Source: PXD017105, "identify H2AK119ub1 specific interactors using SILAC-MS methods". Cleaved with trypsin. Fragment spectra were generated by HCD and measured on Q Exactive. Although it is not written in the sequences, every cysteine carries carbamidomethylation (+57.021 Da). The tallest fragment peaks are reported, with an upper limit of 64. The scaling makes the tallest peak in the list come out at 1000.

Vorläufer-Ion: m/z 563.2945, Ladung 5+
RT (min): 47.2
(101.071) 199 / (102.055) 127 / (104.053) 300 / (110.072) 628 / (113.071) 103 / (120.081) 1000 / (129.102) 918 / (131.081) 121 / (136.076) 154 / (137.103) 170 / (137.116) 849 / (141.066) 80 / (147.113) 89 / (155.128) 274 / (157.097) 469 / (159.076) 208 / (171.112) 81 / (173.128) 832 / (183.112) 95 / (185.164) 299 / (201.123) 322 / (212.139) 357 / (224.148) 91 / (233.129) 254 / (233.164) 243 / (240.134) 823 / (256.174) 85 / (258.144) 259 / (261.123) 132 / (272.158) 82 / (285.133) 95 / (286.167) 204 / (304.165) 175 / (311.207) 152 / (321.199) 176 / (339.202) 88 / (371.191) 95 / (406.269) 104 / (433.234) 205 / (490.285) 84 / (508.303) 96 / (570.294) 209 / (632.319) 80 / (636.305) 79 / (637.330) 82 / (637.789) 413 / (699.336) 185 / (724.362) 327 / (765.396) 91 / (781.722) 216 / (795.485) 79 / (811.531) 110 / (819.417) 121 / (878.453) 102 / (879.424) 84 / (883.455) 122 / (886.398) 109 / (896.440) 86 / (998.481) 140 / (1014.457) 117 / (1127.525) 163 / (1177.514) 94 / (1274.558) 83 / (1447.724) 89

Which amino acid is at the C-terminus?
Lysine (K)

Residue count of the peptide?
Residue count: 25.

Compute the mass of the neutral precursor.
M = (m/z − 1.00728) × 5 = 2811.436 Da.

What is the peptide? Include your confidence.
VGTVIGSNK(+8)LEQMPSK(+8)EDAIEHFMK(+8)
Estimated probability: 0.99

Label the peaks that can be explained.
101.071 [imm Q] | 102.055 [imm E] | 104.053 [imm M] | 110.072 [imm H] | 120.081 [imm F] | 129.102 [a(2)] | 131.081 [GT-CO internal] | 137.116 [y(1)-H2O] | 141.066 [GT-H2O internal] | 155.128 [y(1)] | 157.097 [b(2)] | 159.076 [GT internal] | 171.112 [IG internal] | 173.128 [TV-CO internal] | 183.112 [TV-H2O internal] | 201.123 [TV internal] | 224.148 [SK(+8) internal] | 240.134 [b(3)-H2O] | 258.144 [b(3)] | 285.133 [HF internal] | 286.167 [y(2)] | 321.199 [PSK(+8) internal] | 339.202 [b(4)-H2O] | 371.191 [LEQ internal] | 433.234 [y(3)] | 570.294 [y(4)] | 632.319 [y(10)++] | 636.305 [PSK(+8)EDA internal] | 699.336 [y(5)] | 724.362 [y(12)++] | 781.722 [y(20)+++] | 819.417 [y(21)+++] | 883.455 [y(7)] | 998.481 [y(8)] | 1127.525 [y(9)] | 1447.724 [y(12)]